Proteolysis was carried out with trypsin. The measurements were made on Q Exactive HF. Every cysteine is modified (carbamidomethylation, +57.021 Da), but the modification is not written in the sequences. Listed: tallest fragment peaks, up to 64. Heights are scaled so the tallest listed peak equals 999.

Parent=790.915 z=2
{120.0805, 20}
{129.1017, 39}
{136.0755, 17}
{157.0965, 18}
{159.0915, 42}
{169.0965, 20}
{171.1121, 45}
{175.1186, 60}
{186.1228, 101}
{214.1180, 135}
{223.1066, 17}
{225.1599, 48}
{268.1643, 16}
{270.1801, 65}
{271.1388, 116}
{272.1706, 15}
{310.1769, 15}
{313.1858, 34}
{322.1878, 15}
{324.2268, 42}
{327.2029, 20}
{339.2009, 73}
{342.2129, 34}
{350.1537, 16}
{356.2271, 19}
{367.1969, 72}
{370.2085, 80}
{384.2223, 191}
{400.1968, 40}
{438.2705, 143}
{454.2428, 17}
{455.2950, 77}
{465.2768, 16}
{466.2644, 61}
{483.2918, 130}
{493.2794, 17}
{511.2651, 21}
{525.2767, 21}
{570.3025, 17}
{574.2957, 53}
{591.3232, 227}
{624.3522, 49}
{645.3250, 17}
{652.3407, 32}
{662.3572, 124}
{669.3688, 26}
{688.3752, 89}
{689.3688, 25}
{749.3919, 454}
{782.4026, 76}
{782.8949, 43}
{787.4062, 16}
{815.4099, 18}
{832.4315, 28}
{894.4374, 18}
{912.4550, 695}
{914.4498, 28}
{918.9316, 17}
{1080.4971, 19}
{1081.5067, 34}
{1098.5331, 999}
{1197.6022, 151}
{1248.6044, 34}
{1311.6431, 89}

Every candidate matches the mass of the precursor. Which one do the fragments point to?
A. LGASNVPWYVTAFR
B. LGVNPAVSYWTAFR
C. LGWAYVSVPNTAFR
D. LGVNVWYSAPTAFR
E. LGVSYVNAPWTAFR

The answer is D, LGVNVWYSAPTAFR.

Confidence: 99%
Explained peaks:
  120.0805 immonium F
  129.1017 int(GV-28)
  136.0755 immonium Y
  157.0965 int(GV)
  159.0915 immonium W
  169.0965 int(AP)
  171.1121 b2
  175.1186 y1
  186.1228 int(VN-28)
  214.1180 int(VN)
  270.1801 b3
  271.1388 int(GVN)
  313.1858 int(VNV)
  322.1878 y2
  356.2271 a4
  367.1969 b4-17
  370.2085 int(GVNV)
  384.2223 b4
  400.1968 int(NVW)
  455.2950 a5
  465.2768 b5-18
  466.2644 b5-17
  483.2918 b5
  574.2957 y5-17
  591.3232 y5
  652.3407 b6-17
  662.3572 y6
  669.3688 b6
  749.3919 y7
  782.4026 precursor-17^2
  815.4099 b7-17
  832.4315 b7
  894.4374 y8-18
  912.4550 y8
  1081.5067 y9-17
  1098.5331 y9
  1197.6022 y10
  1311.6431 y11